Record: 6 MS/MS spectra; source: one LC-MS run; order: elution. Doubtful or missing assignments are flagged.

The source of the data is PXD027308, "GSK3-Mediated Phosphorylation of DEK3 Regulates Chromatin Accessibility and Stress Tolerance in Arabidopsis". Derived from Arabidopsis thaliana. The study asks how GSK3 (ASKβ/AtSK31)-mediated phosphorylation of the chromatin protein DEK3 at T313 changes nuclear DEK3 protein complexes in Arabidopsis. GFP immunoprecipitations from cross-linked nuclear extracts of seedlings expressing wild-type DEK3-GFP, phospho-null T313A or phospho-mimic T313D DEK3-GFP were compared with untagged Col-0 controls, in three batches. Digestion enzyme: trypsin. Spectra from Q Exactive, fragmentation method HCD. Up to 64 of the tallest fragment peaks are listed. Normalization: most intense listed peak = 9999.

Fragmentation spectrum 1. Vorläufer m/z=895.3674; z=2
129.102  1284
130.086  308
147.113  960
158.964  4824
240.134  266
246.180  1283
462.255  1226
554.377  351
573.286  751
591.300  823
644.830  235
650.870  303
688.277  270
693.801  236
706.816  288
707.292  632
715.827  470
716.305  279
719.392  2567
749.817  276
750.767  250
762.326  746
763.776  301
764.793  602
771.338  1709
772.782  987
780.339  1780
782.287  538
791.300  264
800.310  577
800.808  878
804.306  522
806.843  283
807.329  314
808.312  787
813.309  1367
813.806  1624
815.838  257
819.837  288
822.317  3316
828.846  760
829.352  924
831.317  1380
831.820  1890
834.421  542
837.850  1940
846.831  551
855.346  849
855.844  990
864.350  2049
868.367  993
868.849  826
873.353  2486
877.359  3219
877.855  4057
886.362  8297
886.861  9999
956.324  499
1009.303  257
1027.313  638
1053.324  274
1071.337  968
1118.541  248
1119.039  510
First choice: DDEKAETEDKESEVK with a calcium ion in place of two protons (+37.947 Da) (unlocalised)
ID confidence: 90%
Observed mass: 1788.720 Da
Annotated peaks:
129.102  1284 <y1-H2O>
130.086  308 <y1-NH3>
147.113  960 <y1>
158.964  4824 <?>
240.134  266 <?>
246.180  1283 <y2>
462.255  1226 <y4>
554.377  351 <?>
573.286  751 <y5-H2O>
591.300  823 <y5>
644.830  235 <?>
650.870  303 <?>
688.277  270 <b6>
693.801  236 <?>
706.816  288 <y12-H2O++>
707.292  632 <?>
715.827  470 <y12++>
716.305  279 <?>
719.392  2567 <y6>
749.817  276 <?>
750.767  250 <?>
762.326  746 <?>
763.776  301 <b13-H2O++>
764.793  602 <?>
771.338  1709 <y13-H2O++>
772.782  987 <b13++>
780.339  1780 <y13++>
782.287  538 <?>
791.300  264 <?>
800.310  577 <?>
800.808  878 <?>
804.306  522 <?>
806.843  283 <?>
807.329  314 <?>
808.312  787 <?>
813.309  1367 <b14-H2O++>
813.806  1624 <b14-NH3++>
815.838  257 <?>
819.837  288 <?>
822.317  3316 <b14++>
828.846  760 <y14-H2O++>
829.352  924 <y14-NH3++>
831.317  1380 <?>
831.820  1890 <?>
834.421  542 <y7>
837.850  1940 <y14++>
846.831  551 <?>
855.346  849 <?>
855.844  990 <?>
864.350  2049 <?>
868.367  993 <?>
868.849  826 <?>
873.353  2486 <?>
877.359  3219 <?>
877.855  4057 <?>
886.362  8297 <prec-H2O++>
886.861  9999 <prec-NH3++>
956.324  499 <b8>
1009.303  257 <?>
1027.313  638 <?>
1053.324  274 <b9-H2O>
1071.337  968 <b9>
1118.541  248 <?>
1119.039  510 <?>

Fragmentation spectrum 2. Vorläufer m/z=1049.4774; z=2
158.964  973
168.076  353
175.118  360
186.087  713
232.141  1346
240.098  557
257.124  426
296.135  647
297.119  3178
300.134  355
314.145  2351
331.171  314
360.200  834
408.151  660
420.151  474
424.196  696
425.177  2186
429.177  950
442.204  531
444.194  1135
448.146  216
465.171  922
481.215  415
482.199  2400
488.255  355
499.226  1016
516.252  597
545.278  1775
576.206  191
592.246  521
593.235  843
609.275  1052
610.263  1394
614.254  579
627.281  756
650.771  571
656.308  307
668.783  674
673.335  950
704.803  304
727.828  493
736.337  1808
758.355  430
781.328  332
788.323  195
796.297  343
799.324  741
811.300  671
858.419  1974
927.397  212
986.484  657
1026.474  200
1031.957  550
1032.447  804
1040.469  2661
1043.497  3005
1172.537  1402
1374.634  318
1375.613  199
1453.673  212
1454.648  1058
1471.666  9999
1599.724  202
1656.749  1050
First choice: QGQQGQPW(+15.99)EGQGQQGQQGR
ID confidence: 70%
Also possible: none of these (confidence 30%)
Observed mass: 2096.940 Da
Annotated peaks:
158.964  973 <?>
168.076  353 <b2-H2O>
175.118  360 <y1>
186.087  713 <b2>
232.141  1346 <y2>
240.098  557 <?>
257.124  426 <QQ internal>
296.135  647 <b3-H2O>
297.119  3178 <b3-NH3>
300.134  355 <PW(+15.99) internal>
314.145  2351 <b3>
331.171  314 <?>
360.200  834 <y3>
408.151  660 <?>
420.151  474 <?>
424.196  696 <b4-H2O>
425.177  2186 <b4-NH3>
429.177  950 <PW(+15.99)E internal>
442.204  531 <b4>
444.194  1135 <?>
448.146  216 <?>
465.171  922 <?>
481.215  415 <b5-H2O>
482.199  2400 <b5-NH3>
488.255  355 <y4>
499.226  1016 <b5>
516.252  597 <?>
545.278  1775 <y5>
576.206  191 <?>
592.246  521 <?>
593.235  843 <?>
609.275  1052 <b6-H2O>
610.263  1394 <b6-NH3>
614.254  579 <PW(+15.99)EGQ internal>
627.281  756 <b6>
650.771  571 <?>
656.308  307 <y6-NH3>
668.783  674 <?>
673.335  950 <y6>
704.803  304 <?>
727.828  493 <y13-NH3++>
736.337  1808 <y13++>
758.355  430 <?>
781.328  332 <?>
788.323  195 <?>
796.297  343 <?>
799.324  741 <?>
811.300  671 <?>
858.419  1974 <y8>
927.397  212 <?>
986.484  657 <y9>
1026.474  200 <y10-NH3>
1031.957  550 <?>
1032.447  804 <?>
1040.469  2661 <prec-H2O++>
1043.497  3005 <y10>
1172.537  1402 <y11>
1374.634  318 <?>
1375.613  199 <?>
1453.673  212 <?>
1454.648  1058 <y13-NH3>
1471.666  9999 <y13>
1599.724  202 <y14>
1656.749  1050 <y15>

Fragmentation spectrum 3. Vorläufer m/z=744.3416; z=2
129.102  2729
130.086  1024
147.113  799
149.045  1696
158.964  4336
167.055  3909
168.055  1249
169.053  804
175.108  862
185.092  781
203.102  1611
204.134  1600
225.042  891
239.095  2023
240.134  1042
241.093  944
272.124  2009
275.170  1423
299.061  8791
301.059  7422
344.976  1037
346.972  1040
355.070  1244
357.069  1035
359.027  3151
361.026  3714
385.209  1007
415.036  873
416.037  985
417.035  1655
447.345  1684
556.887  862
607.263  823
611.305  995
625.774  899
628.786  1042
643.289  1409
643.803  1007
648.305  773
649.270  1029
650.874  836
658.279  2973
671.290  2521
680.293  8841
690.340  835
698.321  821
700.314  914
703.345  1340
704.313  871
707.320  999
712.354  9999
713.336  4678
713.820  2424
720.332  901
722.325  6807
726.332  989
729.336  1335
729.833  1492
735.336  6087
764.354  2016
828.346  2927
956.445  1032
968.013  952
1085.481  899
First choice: TTSLEKPSEAMAGK with a potassium ion in place of a proton (+37.956 Da) (unlocalised)
ID confidence: 90%
Observed mass: 1486.669 Da
Annotated peaks:
129.102  2729 <y1-H2O>
130.086  1024 <y1-NH3>
147.113  799 <y1>
149.045  1696 <?>
158.964  4336 <?>
167.055  3909 <?>
168.055  1249 <?>
169.053  804 <?>
175.108  862 <a2>
185.092  781 <b2-H2O>
203.102  1611 <b2>
204.134  1600 <y2>
225.042  891 <?>
239.095  2023 <?>
240.134  1042 <?>
241.093  944 <?>
272.124  2009 <b3-H2O>
275.170  1423 <y3>
299.061  8791 <?>
301.059  7422 <?>
344.976  1037 <?>
346.972  1040 <?>
355.070  1244 <?>
357.069  1035 <?>
359.027  3151 <?>
361.026  3714 <?>
385.209  1007 <b4-H2O>
415.036  873 <?>
416.037  985 <?>
417.035  1655 <?>
447.345  1684 <?>
556.887  862 <?>
607.263  823 <b11++>
611.305  995 <?>
625.774  899 <?>
628.786  1042 <?>
643.289  1409 <y12++>
643.803  1007 <?>
648.305  773 <?>
649.270  1029 <?>
650.874  836 <?>
658.279  2973 <?>
671.290  2521 <b13++>
680.293  8841 <?>
690.340  835 <?>
698.321  821 <?>
700.314  914 <?>
703.345  1340 <?>
704.313  871 <?>
707.320  999 <?>
712.354  9999 <?>
713.336  4678 <?>
713.820  2424 <?>
720.332  901 <?>
722.325  6807 <?>
726.332  989 <?>
729.336  1335 <?>
729.833  1492 <?>
735.336  6087 <prec-H2O++>
764.354  2016 <?>
828.346  2927 <y8>
956.445  1032 <?>
968.013  952 <?>
1085.481  899 <y10>

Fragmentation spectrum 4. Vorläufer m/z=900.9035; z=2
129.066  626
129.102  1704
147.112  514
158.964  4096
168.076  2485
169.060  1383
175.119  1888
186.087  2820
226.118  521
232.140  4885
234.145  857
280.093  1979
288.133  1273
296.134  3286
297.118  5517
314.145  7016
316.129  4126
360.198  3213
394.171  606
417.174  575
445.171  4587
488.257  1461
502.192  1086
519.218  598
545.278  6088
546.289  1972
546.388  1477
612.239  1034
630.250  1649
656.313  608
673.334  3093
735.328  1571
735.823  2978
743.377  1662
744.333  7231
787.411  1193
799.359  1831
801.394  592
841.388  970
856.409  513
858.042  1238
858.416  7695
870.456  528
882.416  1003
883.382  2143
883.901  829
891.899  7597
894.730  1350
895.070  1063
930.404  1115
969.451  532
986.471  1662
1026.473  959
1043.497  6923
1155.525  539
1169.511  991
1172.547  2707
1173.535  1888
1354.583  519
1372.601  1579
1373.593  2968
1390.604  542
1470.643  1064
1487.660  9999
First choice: QGQPW(+31.99)EGQGQQGQQGR
ID confidence: 90%
Observed mass: 1799.792 Da
Annotated peaks:
129.066  626 <?>
129.102  1704 <?>
147.112  514 <?>
158.964  4096 <?>
168.076  2485 <b2-H2O>
169.060  1383 <b2-NH3>
175.119  1888 <y1>
186.087  2820 <b2>
226.118  521 <QP internal>
232.140  4885 <y2>
234.145  857 <?>
280.093  1979 <?>
288.133  1273 <PW(+31.99)-CO internal>
296.134  3286 <b3-H2O>
297.118  5517 <b3-NH3>
314.145  7016 <b3>
316.129  4126 <PW(+31.99) internal>
360.198  3213 <y3>
394.171  606 <b4-NH3>
417.174  575 <?>
445.171  4587 <PW(+31.99)E internal>
488.257  1461 <y4>
502.192  1086 <PW(+31.99)EG internal>
519.218  598 <?>
545.278  6088 <y5>
546.289  1972 <?>
546.388  1477 <?>
612.239  1034 <b5-NH3>
630.250  1649 <PW(+31.99)EGQ internal>
656.313  608 <y6-NH3>
673.334  3093 <y6>
735.328  1571 <y13-H2O++>
735.823  2978 <y13-NH3++>
743.377  1662 <?>
744.333  7231 <y13++>
787.411  1193 <?>
799.359  1831 <y14-H2O++>
801.394  592 <y7>
841.388  970 <y8-NH3>
856.409  513 <?>
858.042  1238 <?>
858.416  7695 <y8>
870.456  528 <?>
882.416  1003 <?>
883.382  2143 <?>
883.901  829 <?>
891.899  7597 <prec-H2O++>
894.730  1350 <?>
895.070  1063 <?>
930.404  1115 <?>
969.451  532 <y9-NH3>
986.471  1662 <y9>
1026.473  959 <y10-NH3>
1043.497  6923 <y10>
1155.525  539 <?>
1169.511  991 <?>
1172.547  2707 <y11>
1173.535  1888 <?>
1354.583  519 <?>
1372.601  1579 <y12-H2O>
1373.593  2968 <?>
1390.604  542 <y12>
1470.643  1064 <y13-NH3>
1487.660  9999 <y13>

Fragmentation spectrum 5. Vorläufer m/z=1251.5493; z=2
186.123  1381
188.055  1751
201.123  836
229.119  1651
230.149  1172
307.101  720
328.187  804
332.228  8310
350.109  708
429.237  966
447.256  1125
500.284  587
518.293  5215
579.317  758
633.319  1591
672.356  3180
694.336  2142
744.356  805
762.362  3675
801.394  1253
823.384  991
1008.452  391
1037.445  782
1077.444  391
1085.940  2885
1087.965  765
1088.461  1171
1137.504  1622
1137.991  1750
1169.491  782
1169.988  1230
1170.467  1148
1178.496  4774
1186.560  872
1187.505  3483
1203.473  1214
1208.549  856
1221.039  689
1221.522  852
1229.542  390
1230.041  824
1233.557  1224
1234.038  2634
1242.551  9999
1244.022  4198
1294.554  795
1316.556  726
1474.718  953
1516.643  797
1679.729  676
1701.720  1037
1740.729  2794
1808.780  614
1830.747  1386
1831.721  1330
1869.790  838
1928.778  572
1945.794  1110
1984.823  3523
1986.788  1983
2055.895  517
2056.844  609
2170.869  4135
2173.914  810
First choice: VEVTKDEGQAEATNMDEDADGKK, carrying a sodium ion in place of a proton (+21.982 Da) at an undetermined site
ID confidence: 90%
Observed mass: 2501.084 Da
Annotated peaks:
186.123  1381 <GK internal>
188.055  1751 <?>
201.123  836 <a2>
229.119  1651 <b2>
230.149  1172 <TK internal>
307.101  720 <?>
328.187  804 <b3>
332.228  8310 <y3>
350.109  708 <?>
429.237  966 <b4>
447.256  1125 <y4>
500.284  587 <y5-H2O>
518.293  5215 <y5>
579.317  758 <?>
633.319  1591 <y6>
672.356  3180 <b6>
694.336  2142 <?>
744.356  805 <y7-H2O>
762.362  3675 <y7>
801.394  1253 <b7>
823.384  991 <?>
1008.452  391 <?>
1037.445  782 <y19++>
1077.444  391 <b20-NH3++>
1085.940  2885 <b20++>
1087.965  765 <y20++>
1088.461  1171 <y20++ iso1>
1137.504  1622 <y21++>
1137.991  1750 <?>
1169.491  782 <b22-H2O++>
1169.988  1230 <b22-NH3++>
1170.467  1148 <?>
1178.496  4774 <b22++>
1186.560  872 <?>
1187.505  3483 <?>
1203.473  1214 <?>
1208.549  856 <b11>
1221.039  689 <?>
1221.522  852 <?>
1229.542  390 <?>
1230.041  824 <?>
1233.557  1224 <?>
1234.038  2634 <?>
1242.551  9999 <prec-H2O++>
1244.022  4198 <?>
1294.554  795 <y12>
1316.556  726 <?>
1474.718  953 <?>
1516.643  797 <y14>
1679.729  676 <?>
1701.720  1037 <y16>
1740.729  2794 <b16>
1808.780  614 <?>
1830.747  1386 <y17>
1831.721  1330 <?>
1869.790  838 <b17>
1928.778  572 <y18-NH3>
1945.794  1110 <y18>
1984.823  3523 <b18>
1986.788  1983 <?>
2055.895  517 <?>
2056.844  609 <y19-NH3>
2170.869  4135 <b20>
2173.914  810 <?>

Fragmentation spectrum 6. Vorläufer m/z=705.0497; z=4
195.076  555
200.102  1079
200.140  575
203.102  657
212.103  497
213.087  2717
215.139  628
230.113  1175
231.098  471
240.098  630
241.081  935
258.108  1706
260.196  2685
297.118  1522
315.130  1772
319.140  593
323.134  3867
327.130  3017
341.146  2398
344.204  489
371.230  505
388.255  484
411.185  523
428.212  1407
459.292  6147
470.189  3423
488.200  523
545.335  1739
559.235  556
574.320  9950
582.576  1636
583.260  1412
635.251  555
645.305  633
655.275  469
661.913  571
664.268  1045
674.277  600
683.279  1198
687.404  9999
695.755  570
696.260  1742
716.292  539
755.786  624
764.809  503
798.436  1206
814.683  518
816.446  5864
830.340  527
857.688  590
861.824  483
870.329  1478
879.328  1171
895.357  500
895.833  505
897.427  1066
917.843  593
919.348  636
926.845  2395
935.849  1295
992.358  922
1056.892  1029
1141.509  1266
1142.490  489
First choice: ETQELAKDEDMAEPDNM(+15.99)EIDAQIK + a calcium ion in place of two protons (+37.947 Da) (site open)
ID confidence: 15%
Also possible: ETQELAKDEDM(+15.99)AEPDNMEIDAQIK with a calcium ion in place of two protons (+37.947 Da); the site is not settled (confidence 15%); ETQELAKDEDMAEP(+15.99)DNMEIDAQIK plus a calcium ion in place of two protons (+37.947 Da), site not determined (confidence 10%); none of these (confidence 60%)
The doubt is over which residue is modified.
Observed mass: 2816.170 Da
Annotated peaks (best match):
195.076  555 <?>
200.102  1079 <AQ internal>
200.140  575 <AK internal>
203.102  657 <a2>
212.103  497 <TQ-H2O internal>
213.087  2717 <b2-H2O>
215.139  628 <?>
230.113  1175 <TQ internal>
231.098  471 <b2>
240.098  630 <QE-H2O internal>
241.081  935 <?>
258.108  1706 <QE internal>
260.196  2685 <y2>
297.118  1522 <?>
315.130  1772 <DAQ internal>
319.140  593 <?>
323.134  3867 <?>
327.130  3017 <PDN internal>
341.146  2398 <b3-H2O>
344.204  489 <y6++>
371.230  505 <y3-NH3>
388.255  484 <y3>
411.185  523 <?>
428.212  1407 <IDAQ internal>
459.292  6147 <y4>
470.189  3423 <b4-H2O>
488.200  523 <b4>
545.335  1739 <?>
559.235  556 <?>
574.320  9950 <y5>
582.576  1636 <?>
583.260  1412 <?>
635.251  555 <?>
645.305  633 <y11++>
655.275  469 <?>
661.913  571 <?>
664.268  1045 <?>
674.277  600 <?>
683.279  1198 <?>
687.404  9999 <y6>
695.755  570 <?>
696.260  1742 <?>
716.292  539 <PDNM(+15.99)EI internal>
755.786  624 <b13-H2O++>
764.809  503 <?>
798.436  1206 <y7-H2O>
814.683  518 <?>
816.446  5864 <y7>
830.340  527 <?>
857.688  590 <?>
861.824  483 <b15-H2O++>
870.329  1478 <?>
879.328  1171 <?>
895.357  500 <?>
895.833  505 <?>
897.427  1066 <?>
917.843  593 <?>
919.348  636 <b16-NH3++>
926.845  2395 <?>
935.849  1295 <?>
992.358  922 <b17-H2O++>
1056.892  1029 <b18-H2O++>
1141.509  1266 <?>
1142.490  489 <?>